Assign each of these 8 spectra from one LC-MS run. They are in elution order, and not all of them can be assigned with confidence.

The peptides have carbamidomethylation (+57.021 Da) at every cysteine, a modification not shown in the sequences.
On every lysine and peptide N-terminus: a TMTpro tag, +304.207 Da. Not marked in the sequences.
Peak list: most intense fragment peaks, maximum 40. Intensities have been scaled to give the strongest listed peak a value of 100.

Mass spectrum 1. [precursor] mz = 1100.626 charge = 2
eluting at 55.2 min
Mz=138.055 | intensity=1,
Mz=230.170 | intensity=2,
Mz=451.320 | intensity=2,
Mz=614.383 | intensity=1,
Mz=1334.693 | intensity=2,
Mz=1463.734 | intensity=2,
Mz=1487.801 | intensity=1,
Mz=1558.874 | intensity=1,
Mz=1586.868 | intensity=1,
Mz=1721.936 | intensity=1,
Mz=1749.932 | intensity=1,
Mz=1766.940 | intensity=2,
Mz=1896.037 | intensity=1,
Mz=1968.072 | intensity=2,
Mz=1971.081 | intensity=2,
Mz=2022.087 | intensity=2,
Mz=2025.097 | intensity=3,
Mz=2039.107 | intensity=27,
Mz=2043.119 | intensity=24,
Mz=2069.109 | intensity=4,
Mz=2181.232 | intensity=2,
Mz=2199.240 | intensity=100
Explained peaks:
451.320	y1
1463.734	y9
1586.868	b8
614.383	y2
1558.874	a8
1749.932	b9
1721.936	a9
1487.801	b7
Candidate: KESYSVYVYK, carrying a sodium ion in place of a proton (+21.982 Da) at an undetermined site [weak, 40%]

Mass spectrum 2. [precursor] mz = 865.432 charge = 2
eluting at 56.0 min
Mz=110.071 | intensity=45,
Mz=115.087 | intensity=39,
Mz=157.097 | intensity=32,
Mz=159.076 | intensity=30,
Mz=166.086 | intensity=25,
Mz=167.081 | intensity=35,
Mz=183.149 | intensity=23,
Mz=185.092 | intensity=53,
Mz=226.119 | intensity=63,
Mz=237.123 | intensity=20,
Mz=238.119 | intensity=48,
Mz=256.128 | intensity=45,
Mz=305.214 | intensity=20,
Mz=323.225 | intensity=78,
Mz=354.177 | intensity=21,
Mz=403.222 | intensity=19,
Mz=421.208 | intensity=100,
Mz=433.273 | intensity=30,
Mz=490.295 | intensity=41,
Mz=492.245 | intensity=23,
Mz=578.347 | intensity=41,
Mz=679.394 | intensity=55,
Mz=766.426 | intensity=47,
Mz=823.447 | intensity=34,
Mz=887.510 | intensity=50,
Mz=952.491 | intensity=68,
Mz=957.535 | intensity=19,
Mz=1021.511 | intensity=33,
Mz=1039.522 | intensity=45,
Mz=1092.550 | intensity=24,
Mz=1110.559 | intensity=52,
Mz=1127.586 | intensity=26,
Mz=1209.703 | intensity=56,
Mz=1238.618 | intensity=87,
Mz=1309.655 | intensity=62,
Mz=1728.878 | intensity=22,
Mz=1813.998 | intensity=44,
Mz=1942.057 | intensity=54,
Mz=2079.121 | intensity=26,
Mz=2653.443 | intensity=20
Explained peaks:
421.208	y4
1238.618	b10
952.491	b7
1309.655	b11
679.394	b4
185.092	internal PS
1110.559	b9
238.119	internal APS-H2O
766.426	b5
256.128	internal APS
1039.522	b8
578.347	b3
167.081	internal PS-H2O
823.447	b6
1021.511	b8-H2O
157.097	internal PS-CO
159.076	internal SA
166.086	y1
1092.550	b9-H2O
492.245	y5
237.123	y2
305.214	whole tag
Candidate: TTATSGESAQAPSAF [very strong, 99%]

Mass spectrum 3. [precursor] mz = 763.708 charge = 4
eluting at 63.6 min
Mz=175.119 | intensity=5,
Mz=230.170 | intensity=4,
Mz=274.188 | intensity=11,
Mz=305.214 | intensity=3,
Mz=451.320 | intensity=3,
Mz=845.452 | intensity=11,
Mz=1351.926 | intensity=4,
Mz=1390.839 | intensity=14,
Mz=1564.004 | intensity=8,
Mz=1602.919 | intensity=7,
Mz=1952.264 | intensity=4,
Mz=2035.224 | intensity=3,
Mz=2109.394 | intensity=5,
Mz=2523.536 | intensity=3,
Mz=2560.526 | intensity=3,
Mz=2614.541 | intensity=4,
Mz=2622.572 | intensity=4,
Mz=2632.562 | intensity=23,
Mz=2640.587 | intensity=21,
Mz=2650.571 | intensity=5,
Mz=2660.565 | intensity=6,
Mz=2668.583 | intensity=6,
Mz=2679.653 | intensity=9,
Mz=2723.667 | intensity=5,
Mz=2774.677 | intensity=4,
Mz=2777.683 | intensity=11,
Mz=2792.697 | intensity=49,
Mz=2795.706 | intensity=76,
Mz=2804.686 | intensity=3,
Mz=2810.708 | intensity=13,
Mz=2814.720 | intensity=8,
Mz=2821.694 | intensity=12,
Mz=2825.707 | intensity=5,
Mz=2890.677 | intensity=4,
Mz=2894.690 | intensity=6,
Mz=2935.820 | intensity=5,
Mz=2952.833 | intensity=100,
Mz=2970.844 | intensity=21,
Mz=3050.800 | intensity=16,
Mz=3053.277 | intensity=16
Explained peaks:
2632.562	b12-NH3
1390.839	y9
274.188	y2
845.452	y7
1564.004	b6-H3PO4
1602.919	y11
175.119	y1
2109.394	b8-H3PO4
1351.926	b4-H3PO4
2035.224	y12
305.214	whole tag
Candidate: KLS[+79.9663]KPDLKPFTPEVR [strong, 90%]

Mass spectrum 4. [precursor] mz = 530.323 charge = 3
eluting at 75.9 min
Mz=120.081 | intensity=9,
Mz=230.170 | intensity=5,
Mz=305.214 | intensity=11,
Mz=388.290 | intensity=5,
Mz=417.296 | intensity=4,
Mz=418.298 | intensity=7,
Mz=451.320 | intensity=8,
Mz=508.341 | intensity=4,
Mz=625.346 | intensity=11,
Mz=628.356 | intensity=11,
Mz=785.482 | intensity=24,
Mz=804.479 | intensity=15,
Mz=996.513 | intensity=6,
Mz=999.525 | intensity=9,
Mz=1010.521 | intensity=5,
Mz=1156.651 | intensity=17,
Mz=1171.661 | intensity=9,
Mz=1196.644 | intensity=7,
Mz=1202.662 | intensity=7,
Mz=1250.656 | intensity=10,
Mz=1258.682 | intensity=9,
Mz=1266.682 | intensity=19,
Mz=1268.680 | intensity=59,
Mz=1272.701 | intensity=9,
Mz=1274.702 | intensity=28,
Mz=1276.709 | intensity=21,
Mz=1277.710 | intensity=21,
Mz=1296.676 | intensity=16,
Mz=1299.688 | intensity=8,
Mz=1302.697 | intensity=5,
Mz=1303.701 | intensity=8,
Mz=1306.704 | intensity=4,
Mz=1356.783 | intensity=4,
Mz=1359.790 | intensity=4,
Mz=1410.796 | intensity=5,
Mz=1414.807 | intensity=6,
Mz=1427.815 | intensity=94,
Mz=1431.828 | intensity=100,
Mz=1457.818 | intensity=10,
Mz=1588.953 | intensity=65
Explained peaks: no ion series assigned
Candidate: none found

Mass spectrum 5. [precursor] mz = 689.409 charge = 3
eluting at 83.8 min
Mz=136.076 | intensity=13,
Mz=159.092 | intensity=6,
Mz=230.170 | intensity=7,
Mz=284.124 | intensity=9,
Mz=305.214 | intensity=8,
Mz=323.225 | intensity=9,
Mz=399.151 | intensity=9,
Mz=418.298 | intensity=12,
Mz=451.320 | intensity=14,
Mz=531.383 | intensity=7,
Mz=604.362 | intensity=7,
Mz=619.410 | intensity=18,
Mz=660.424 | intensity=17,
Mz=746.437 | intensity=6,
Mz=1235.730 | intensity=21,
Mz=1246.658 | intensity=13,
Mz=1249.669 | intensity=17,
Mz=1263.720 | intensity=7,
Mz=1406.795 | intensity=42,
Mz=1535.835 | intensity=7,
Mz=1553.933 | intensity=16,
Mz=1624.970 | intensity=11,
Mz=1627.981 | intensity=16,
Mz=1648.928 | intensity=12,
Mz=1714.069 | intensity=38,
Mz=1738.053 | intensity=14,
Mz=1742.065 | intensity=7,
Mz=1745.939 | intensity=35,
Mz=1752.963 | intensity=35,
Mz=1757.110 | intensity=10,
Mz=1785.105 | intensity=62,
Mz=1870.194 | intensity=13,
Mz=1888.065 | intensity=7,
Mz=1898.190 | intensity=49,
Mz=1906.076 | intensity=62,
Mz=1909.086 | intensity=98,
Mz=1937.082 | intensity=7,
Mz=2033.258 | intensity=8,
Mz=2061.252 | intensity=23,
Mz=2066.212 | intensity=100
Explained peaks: no ion series assigned
Candidate: unassigned

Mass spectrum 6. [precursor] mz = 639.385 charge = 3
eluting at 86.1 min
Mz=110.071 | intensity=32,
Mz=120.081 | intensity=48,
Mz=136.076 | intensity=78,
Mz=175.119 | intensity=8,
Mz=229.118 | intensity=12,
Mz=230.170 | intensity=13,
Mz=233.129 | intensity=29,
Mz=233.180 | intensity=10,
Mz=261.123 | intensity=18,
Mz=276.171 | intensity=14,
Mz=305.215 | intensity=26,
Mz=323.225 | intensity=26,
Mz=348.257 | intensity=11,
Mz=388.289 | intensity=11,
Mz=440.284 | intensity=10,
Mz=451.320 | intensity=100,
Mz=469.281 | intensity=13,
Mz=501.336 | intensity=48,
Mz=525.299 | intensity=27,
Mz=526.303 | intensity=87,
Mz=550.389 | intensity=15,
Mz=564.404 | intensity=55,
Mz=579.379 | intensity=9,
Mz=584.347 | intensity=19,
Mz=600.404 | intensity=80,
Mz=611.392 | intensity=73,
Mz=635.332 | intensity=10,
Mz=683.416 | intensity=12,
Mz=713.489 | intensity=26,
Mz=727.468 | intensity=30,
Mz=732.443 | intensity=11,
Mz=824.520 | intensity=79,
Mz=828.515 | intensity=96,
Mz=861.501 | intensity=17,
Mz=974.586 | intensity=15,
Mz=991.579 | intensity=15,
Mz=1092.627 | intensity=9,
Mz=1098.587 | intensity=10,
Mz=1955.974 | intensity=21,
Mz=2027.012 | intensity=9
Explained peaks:
451.320	y1
828.515	b5
600.404	b3
824.520	y4
136.076	imm Y
564.404	y2
501.336	b2
727.468	y3
233.129	internal PY-CO
305.215	whole tag
713.489	b4
261.123	internal PY
991.579	b6
229.118	internal ID
1092.627	b7
Candidate: PVVIDYTPYLK [very strong, 99%]

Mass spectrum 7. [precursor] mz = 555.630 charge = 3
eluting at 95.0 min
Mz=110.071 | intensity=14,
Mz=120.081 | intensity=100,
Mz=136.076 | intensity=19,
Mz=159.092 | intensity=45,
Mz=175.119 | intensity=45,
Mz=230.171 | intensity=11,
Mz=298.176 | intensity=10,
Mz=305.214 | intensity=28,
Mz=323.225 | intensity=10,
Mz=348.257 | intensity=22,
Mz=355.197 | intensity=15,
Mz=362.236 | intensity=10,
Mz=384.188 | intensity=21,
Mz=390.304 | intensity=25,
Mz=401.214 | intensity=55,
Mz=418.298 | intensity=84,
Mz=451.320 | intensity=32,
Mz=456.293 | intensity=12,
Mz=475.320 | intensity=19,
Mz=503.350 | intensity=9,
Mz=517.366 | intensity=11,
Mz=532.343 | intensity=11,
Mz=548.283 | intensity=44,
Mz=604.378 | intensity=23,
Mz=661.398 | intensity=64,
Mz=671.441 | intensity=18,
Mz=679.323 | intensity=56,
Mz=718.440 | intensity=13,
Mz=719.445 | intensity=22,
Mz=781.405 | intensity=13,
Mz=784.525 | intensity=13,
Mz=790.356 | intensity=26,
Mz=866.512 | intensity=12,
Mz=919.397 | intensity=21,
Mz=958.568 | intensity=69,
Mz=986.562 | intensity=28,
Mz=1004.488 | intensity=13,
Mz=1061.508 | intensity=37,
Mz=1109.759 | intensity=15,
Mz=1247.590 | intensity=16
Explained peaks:
120.081	imm F
418.298	b1
958.568	a6
661.398	b3
679.323	y5
401.214	y3
175.119	y1
159.092	imm W
548.283	y4
1061.508	y9
305.214	whole tag
986.562	b6
790.356	y6
390.304	a1
604.378	b2
384.188	y3-NH3
1247.590	y10
1004.488	y8
Candidate: LWGLTE[-18.0106]MFPER [weak, 55%]; alternatively LWGLT[-18.0106]EMFPER [very weak, 35%]
The peaks do not settle the modification site.

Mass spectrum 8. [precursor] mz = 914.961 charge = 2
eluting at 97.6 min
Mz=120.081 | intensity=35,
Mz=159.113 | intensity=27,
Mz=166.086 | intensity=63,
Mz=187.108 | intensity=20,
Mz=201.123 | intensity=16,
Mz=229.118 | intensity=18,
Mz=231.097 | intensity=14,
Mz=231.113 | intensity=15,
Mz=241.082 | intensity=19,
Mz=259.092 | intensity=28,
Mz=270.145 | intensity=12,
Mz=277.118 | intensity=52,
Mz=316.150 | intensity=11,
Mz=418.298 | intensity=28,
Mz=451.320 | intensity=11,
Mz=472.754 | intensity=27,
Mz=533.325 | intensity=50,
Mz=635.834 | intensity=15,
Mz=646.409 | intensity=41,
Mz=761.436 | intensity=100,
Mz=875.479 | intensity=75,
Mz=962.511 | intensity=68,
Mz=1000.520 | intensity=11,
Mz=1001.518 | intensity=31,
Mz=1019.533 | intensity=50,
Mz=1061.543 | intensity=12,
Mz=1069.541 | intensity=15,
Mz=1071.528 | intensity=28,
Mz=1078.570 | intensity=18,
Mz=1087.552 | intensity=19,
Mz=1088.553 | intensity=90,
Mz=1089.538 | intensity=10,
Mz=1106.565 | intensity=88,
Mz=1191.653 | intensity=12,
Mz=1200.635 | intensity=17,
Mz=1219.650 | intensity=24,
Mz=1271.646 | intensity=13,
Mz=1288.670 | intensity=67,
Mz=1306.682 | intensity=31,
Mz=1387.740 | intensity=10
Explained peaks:
761.436	b4
1088.553	b8-H2O
1106.565	b8
875.479	b5
962.511	b6
1288.670	b10-H2O
166.086	y1
277.118	y2-H2O
533.325	b2
1019.533	b7
646.409	b3
120.081	imm F
1306.682	b10
1001.518	b7-H2O
418.298	b1
259.092	internal EE
159.113	internal SV-CO
1219.650	b9
187.108	internal SV
241.082	internal EE-H2O
229.118	internal DL
1078.570	a8
201.123	internal SL
231.097	internal EE-CO
1191.653	a9
316.150	internal SVE
1089.538	b8-NH3
1387.740	b11-H2O
Candidate: LDLDNSGSLSVEEF [very strong, 99%]

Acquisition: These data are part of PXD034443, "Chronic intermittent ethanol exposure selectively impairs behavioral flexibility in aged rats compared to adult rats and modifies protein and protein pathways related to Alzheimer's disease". The analysed material came from Rattus norvegicus. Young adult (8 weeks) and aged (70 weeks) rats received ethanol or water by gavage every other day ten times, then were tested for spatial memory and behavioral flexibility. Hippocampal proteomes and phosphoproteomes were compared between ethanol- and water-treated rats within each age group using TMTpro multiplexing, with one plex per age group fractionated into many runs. Recorded for this sample: material: hippocampus; time: aged (70 weeks old at start); tmt mix: ethanol gavage and water gavage rats; fraction: 14. The proteins were cleaved with trypsin. Instrument for these spectra: Q Exactive HF.